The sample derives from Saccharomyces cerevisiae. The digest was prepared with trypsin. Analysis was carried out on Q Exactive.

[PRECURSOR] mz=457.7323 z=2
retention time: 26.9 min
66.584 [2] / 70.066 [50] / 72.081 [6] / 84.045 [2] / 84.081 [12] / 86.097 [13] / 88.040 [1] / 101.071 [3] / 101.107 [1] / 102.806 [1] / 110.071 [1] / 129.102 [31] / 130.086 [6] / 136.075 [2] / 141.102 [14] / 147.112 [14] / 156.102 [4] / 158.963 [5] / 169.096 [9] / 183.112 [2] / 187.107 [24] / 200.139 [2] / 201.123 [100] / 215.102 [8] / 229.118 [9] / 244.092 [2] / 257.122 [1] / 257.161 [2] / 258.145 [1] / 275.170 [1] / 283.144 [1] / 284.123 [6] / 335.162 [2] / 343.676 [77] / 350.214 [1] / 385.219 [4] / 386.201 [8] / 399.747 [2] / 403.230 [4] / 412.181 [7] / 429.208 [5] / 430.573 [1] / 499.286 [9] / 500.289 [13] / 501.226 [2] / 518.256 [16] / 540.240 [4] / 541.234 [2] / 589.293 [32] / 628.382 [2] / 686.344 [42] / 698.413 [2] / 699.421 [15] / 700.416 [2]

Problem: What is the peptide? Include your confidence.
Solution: DIPADQQK 0.99

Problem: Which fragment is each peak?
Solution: {"147.112": "y1 +K", "275.170": "y2 +Q", "403.230": "y3 +Q", "518.256": "y4 +D", "589.293": "y5 +A", "686.344": "y6 +P", "343.676": "y6^2", "229.118": "b2 +DI", "129.102": "y1-H2O", "130.086": "y1-NH3", "257.161": "y2-H2O", "258.145": "y2-NH3", "385.219": "y3-H2O", "386.201": "y3-NH3", "501.226": "y4-NH3", "335.162": "y6-NH3^2", "88.040": "a1", "201.123": "a2", "141.102": "int PA-CO", "169.096": "int PA", "244.092": "int DQ", "257.122": "int QQ", "284.123": "int PAD", "412.181": "int PADQ", "540.240": "int PADQQ", "70.066": "immonium P", "84.045": "immonium Q-NH3", "84.081": "immonium K-NH3", "86.097": "immonium L/I", "101.071": "immonium Q", "101.107": "immonium K"}